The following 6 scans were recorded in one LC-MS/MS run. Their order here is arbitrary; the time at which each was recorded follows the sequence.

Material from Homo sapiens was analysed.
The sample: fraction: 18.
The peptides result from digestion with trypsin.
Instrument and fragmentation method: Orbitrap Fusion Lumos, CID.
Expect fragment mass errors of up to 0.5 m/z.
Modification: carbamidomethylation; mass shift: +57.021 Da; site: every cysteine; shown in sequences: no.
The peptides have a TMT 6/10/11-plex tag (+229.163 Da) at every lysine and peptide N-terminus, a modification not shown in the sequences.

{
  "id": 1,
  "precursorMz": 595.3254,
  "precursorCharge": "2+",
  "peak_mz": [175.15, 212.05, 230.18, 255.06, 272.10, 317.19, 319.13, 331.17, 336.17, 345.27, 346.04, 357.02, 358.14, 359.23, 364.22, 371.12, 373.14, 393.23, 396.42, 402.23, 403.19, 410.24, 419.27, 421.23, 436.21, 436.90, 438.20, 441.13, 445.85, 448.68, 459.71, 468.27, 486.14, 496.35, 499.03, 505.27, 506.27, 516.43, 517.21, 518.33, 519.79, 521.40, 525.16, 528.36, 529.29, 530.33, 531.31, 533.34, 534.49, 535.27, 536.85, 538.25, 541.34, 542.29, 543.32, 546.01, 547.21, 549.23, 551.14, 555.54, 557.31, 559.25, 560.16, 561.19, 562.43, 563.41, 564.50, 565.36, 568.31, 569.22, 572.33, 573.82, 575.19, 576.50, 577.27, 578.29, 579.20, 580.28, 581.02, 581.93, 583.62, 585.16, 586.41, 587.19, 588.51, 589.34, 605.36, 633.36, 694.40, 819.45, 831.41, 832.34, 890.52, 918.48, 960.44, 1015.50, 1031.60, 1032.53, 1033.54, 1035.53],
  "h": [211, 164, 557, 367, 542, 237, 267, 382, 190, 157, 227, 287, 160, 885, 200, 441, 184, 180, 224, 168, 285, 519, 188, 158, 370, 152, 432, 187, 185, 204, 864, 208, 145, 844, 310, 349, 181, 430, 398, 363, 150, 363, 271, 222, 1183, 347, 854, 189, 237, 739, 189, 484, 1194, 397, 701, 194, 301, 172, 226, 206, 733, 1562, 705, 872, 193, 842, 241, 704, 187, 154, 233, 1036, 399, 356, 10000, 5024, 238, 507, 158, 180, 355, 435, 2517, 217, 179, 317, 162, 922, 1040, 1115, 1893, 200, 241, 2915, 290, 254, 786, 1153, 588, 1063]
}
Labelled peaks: 175.15 y1 | 272.10 y2 | 331.17 a1 | 359.23 b1 | 459.71 b5(2+) | 468.27 a2 | 496.35 b2 | 557.31 y4 | 586.41 parent-18(2+) | 633.36 b3 | 694.40 y5 | 819.45 b4 | 831.41 y6 | 832.34 y6 13C | 890.52 a5 | 918.48 b5 | 1015.50 b6
Proposed peptides: {"EHHWVPR": 0.98}
Elution time: 18.5 minutes

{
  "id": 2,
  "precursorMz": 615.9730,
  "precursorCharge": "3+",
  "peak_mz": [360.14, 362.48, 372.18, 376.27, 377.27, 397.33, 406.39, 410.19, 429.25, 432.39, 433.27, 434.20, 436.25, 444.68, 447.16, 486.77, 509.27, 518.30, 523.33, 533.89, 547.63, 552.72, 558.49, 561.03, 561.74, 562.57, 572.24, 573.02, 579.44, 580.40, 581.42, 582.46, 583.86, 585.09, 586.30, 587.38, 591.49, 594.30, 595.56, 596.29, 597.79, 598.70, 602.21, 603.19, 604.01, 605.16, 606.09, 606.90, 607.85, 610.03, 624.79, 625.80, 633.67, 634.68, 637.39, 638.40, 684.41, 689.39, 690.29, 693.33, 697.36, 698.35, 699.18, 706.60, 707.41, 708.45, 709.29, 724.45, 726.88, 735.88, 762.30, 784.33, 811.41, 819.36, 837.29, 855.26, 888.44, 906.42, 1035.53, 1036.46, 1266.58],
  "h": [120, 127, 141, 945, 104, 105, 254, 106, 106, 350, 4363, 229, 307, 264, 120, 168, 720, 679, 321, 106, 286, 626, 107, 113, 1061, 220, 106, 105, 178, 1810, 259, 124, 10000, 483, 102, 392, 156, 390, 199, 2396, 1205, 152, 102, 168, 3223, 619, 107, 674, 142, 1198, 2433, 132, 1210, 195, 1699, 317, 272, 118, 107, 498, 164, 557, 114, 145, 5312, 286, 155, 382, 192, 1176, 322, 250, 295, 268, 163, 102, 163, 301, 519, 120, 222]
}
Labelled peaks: 376.27 y1 | 377.27 y1 13C | 406.39 y6(2+) | 433.27 y2 | 434.20 y2 13C | 444.68 b7-18(2+) | 509.27 b8-18(2+) | 518.30 b8(2+) | 552.72 b9-18(2+) | 561.74 b9(2+) | 580.40 y3 | 581.42 y3 13C | 596.29 b10-18(2+) | 610.03 parent-18(3+) | 624.79 b11-18(2+) | 633.67 b11(2+) | 637.39 y4 | 638.40 y4 13C | 698.35 b12-18(2+) | 707.41 b12(2+) | 724.45 y5 | 735.88 b13(2+) | 762.30 b5 | 811.41 y6 | 819.36 b6 | 906.42 b7 | 1035.53 b8 | 1036.46 b8 13C | 1266.58 b11
Proposed peptides: {"AATCEGSESSGFGK": 0.99}
Elution time: 42.3 minutes

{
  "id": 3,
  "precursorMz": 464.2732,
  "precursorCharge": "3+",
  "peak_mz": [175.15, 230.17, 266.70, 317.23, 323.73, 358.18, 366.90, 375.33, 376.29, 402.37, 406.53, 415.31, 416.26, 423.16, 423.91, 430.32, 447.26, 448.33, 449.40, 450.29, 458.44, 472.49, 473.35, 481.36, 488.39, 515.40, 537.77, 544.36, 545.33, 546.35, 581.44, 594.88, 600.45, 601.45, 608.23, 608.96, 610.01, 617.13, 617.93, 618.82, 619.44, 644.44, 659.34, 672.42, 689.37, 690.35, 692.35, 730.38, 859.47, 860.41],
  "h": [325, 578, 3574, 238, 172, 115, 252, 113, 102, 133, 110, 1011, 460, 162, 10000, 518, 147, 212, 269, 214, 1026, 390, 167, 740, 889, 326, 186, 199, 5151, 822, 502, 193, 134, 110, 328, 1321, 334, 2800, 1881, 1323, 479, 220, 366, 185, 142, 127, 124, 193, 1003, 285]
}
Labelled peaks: 175.15 y1 | 266.70 y2(2+) | 366.90 y4(2+) | 415.31 y5-18(2+) | 423.91 y5(2+) | 430.32 b6(2+) | 458.44 parent-18(3+) | 488.39 y6(2+) | 515.40 y2-17 | 608.96 b7(2+) | 619.44 y3 | 659.34 b4 | 859.47 b6 | 860.41 b6 13C
Proposed peptides: {"EGQDISKR": 0.85, "SLTTITELQR": 0.10}
More than one sequence is compatible with the scan.
Elution time: 23.9 minutes

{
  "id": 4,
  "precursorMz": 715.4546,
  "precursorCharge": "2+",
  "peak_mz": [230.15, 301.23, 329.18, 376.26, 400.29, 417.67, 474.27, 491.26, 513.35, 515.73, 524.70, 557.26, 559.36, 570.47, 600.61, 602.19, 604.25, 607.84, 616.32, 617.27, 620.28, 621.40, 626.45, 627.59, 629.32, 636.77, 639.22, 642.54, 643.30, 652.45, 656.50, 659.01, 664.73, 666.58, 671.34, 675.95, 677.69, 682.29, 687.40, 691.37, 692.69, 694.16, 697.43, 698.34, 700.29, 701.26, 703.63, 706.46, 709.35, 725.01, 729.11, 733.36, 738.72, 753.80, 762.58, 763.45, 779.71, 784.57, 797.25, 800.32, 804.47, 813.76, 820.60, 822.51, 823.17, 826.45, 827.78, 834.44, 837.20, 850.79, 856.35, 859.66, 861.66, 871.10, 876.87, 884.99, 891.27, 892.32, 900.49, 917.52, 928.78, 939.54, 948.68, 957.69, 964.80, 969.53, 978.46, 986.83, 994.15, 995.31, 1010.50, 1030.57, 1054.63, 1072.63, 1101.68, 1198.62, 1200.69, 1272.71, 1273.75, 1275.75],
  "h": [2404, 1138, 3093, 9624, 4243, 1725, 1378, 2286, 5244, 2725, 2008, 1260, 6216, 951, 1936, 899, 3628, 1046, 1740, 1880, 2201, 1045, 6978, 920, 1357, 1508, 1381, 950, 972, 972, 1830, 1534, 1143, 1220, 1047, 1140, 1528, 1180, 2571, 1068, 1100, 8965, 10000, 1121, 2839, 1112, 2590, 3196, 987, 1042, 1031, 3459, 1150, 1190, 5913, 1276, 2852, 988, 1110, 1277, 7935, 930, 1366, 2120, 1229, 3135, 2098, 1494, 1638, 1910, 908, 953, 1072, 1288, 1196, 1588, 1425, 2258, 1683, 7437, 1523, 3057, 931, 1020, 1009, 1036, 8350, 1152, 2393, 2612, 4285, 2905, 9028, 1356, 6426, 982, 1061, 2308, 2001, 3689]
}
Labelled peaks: 301.23 a1 | 329.18 b1 | 376.26 y1 | 400.29 b2 | 474.27 y2-17 | 491.26 y2 | 513.35 b3 | 604.25 y3 | 626.45 b4 | 627.59 b4 13C | 697.43 b5 | 698.34 b5 13C | 706.46 parent-18(2+) | 733.36 y4 | 804.47 y5 | 826.45 b6 | 900.49 y6-17 | 917.52 y6 | 939.54 b7 | 1030.57 y7 | 1054.63 b8 | 1101.68 y8
Proposed peptides: {"VAILAELDK": 0.99}
Elution time: 113.7 minutes

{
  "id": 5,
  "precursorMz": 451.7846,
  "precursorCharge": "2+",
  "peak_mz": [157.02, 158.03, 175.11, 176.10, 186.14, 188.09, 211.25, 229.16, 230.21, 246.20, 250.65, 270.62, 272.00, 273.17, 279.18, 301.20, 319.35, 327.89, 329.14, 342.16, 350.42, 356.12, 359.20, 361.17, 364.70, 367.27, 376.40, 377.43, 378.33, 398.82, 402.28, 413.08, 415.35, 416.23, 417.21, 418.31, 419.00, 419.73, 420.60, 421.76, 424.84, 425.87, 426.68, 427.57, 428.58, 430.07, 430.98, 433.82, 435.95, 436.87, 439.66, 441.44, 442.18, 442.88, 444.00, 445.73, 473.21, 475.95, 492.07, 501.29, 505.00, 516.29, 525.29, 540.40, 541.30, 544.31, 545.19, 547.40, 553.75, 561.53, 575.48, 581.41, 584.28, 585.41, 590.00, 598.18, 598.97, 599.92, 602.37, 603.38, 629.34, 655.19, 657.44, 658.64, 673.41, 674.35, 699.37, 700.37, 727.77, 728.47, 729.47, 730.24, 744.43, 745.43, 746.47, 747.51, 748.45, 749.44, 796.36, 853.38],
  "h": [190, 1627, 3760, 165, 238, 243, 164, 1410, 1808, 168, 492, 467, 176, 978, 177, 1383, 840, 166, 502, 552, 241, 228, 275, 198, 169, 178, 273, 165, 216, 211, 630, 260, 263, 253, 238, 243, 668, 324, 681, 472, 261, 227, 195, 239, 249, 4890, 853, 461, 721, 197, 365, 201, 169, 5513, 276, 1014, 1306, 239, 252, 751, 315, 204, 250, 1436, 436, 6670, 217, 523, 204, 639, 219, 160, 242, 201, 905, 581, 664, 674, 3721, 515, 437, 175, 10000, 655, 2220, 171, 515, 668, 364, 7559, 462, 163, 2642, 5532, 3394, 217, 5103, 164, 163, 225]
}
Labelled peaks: 158.03 y1-17 | 175.11 y1 | 229.16 y2-17 | 246.20 y2 | 273.17 a1 | 301.20 b1 | 342.16 y3-17 | 359.20 y3 | 402.28 b2 | 442.88 parent-18(2+) | 473.21 b3 | 501.29 y5 | 544.31 b4 | 545.19 b4 13C | 602.37 y6 | 603.38 y6 13C | 657.44 b5 | 728.47 b6 | 729.47 b6 13C
Proposed peptides: {"ATAALAR": 0.99}
Elution time: 27.3 minutes

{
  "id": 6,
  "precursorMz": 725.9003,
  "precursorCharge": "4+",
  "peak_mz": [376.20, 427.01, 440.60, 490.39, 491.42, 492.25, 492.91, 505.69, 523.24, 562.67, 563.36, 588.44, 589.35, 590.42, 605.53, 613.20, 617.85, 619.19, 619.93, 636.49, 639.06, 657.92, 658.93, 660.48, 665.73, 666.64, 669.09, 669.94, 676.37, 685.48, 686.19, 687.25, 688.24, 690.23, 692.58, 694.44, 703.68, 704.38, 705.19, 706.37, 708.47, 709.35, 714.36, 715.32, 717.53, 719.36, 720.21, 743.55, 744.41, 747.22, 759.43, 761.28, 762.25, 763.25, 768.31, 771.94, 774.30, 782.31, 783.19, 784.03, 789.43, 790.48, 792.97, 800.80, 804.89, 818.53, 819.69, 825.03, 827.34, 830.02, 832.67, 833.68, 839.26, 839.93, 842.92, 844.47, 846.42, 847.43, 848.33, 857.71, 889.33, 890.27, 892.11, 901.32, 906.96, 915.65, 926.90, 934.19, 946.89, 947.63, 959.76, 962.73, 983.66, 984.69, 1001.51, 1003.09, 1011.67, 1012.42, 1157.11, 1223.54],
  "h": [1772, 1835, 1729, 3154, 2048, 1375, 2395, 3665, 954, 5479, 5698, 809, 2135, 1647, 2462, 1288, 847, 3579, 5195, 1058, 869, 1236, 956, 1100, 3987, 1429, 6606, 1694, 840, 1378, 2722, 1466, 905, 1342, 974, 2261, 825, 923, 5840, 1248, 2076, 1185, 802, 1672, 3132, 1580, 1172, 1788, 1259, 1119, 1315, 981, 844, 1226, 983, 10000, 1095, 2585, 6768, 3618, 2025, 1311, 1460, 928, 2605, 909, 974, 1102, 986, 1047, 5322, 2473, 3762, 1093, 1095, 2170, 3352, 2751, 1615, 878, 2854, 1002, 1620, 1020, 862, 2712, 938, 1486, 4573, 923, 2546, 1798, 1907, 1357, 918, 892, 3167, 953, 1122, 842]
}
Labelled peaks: 376.20 y1 | 490.39 y2 | 505.69 b8(2+) | 562.67 b9(2+) | 589.35 y3 | 619.19 b10(2+) | 669.09 b11(2+) | 686.19 b5 | 687.25 b5 13C | 782.31 b13(2+) | 783.19 y12(2+) | 789.43 y5 | 790.48 y5 13C | 832.67 y13(2+) | 839.26 b14(2+) | 846.42 y6 | 889.33 y14(2+) | 946.89 y15(2+) | 959.76 b16(2+) | 983.66 y7 | 984.69 y7 13C
Proposed peptides: {"AAAWGGHEDIVLNLLQHGAEVNK": 0.99}
Elution time: 120.3 minutes